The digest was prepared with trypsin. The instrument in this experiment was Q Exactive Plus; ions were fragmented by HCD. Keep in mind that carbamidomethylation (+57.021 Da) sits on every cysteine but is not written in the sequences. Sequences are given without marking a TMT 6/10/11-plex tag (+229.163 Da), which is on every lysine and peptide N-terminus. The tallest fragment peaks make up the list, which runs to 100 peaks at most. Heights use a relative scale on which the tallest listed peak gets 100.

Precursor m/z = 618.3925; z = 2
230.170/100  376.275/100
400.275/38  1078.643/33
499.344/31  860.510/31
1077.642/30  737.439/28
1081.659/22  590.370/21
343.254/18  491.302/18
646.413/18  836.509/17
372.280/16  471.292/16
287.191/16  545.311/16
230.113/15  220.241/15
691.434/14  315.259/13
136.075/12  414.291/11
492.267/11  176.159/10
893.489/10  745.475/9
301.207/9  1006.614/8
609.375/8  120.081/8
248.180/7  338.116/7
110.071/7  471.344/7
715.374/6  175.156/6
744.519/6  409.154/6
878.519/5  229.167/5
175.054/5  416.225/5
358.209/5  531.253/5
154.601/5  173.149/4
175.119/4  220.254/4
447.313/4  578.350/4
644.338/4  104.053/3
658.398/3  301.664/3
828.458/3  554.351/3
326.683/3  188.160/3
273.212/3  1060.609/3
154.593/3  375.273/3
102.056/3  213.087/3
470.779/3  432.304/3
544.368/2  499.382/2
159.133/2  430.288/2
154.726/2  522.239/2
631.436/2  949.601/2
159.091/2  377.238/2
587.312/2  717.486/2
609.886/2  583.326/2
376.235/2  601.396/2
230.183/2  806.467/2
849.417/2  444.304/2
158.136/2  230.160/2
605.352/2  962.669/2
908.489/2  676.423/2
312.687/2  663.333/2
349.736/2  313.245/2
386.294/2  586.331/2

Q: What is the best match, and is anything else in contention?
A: GLVFVDK
Confidence: 99%

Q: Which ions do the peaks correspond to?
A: F immonium (120.081), tag ion (230.170), b1 (287.191), a2 (372.280), y1 (376.275), b2 (400.275), a3 (471.344), y2 (491.302), b3 (499.344), y3 (590.370), b4 (646.413), a5 (717.486), y4 (737.439), b5 (745.475), y5 (836.509), b6 (860.510)